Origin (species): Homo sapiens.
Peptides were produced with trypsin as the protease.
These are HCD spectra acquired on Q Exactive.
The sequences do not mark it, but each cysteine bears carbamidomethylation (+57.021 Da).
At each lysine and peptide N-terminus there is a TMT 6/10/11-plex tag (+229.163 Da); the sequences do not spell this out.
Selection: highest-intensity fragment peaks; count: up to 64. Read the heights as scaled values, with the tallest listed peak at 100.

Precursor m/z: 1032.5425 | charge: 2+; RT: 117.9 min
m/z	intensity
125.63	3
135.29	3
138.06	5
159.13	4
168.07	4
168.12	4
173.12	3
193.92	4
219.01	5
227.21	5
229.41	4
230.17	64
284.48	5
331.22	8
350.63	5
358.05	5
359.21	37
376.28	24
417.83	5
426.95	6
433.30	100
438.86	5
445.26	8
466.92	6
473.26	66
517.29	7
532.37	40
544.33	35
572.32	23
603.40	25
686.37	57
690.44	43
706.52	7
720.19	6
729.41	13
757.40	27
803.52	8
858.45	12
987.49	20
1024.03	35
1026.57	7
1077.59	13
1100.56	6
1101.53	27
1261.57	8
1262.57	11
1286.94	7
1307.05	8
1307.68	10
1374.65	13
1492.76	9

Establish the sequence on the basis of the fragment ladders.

A precursor at m/z 1032.5425 with charge 2+ means a neutral mass of 2063.070 Da.

The y-ion series, read from the C-terminus, with a start of 19.018 (water plus a proton):
y1 376.28: +357.26 = K(+229.16)
y2 433.30: +57.02 = G
y3 532.37: +99.07 = V
y4 603.40: +71.03 = A
y5 690.44: +87.04 = S
y6 803.52: +113.08 = L/I
y8 1077.59: +274.07 = a mass that would fit C(+57.02) + N
y10 1307.68: +230.09 = a mass that would fit E + T, or M + V
y12 1492.76: +185.08 = a mass that would fit A + N, or G + Q
Taking the last y ion from MH+ leaves 571.32 = a gap, not read here

b ladder as read from the N-terminus, with a proton (1.007) as the base:
b1 359.21: +358.20 = E with the terminal +229.16
b2 473.26: +114.05 = N
b3 572.32: +99.06 = V
b4 686.37: +114.05 = N
b5 757.40: +71.03 = A
b6 858.45: +101.05 = T
b7 987.49: +129.04 = E
b8 1101.53: +114.04 = N
b9 1261.57: +160.04 = C(+57.02)
b10 1374.65: +113.08 = L/I

Peptide match ENVNATENCISAVGK; calc. mass 2063.072 Da. The steps do not tell L from I, so the letters chosen there are not shown by the ladders.

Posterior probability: 0.99
Peak assignments: 433.30 [y2], 473.26 [b2], 230.17 [whole tag], 686.37 [b4], 690.44 [y5], 532.37 [y3], 359.21 [b1], 544.33 [a3], 1024.03 [precursor-NH3++], 757.40 [b5], 1101.53 [b8], 603.40 [y4], 376.28 [y1], 572.32 [b3], 987.49 [b7], 1077.59 [y8], 729.41 [a5], 1374.65 [b10], 858.45 [b6], 1262.57 [b9 M+1], 1307.68 [y10], 1492.76 [y12], 331.22 [a1], 445.26 [a2], 803.52 [y6], 1261.57 [b9]